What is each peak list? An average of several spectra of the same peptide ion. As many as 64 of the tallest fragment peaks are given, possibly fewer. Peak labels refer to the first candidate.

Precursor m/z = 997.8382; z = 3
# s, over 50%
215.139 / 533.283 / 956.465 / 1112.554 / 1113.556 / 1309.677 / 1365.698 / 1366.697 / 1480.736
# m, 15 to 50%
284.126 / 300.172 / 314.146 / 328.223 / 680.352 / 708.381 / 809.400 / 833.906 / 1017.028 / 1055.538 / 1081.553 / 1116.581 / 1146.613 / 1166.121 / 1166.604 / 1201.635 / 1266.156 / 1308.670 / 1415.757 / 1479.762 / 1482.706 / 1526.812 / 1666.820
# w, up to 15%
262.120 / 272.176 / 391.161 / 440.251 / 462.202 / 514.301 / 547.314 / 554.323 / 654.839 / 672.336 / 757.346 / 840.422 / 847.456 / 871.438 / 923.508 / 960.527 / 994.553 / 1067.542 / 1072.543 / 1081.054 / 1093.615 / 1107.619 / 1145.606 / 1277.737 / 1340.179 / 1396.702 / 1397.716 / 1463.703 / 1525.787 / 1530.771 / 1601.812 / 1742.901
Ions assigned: 314.146 b3, 1017.028 y17²⁺, 1072.543 y18-NH3²⁺, 1081.054 y18²⁺, 1081.553 y18²⁺ isotope, 1116.581 y19²⁺, 1145.606 y10-NH3, 1166.121 y20²⁺, 1166.604 y20²⁺ isotope, 1201.635 y21²⁺, 1266.156 y22²⁺, 1396.702 y24²⁺
Best candidate: AQNFEAVAQYQFDFGLRPSLAYLQSK
Confidence in the match: 80%
Other candidates: AQNFEAVAQYQ(me)FDFGLRPSVAYLQSK (5%)
Different peptides fit this precursor.

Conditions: The biological source of the sample is Escherichia coli. Precursors were fragmented using HCD.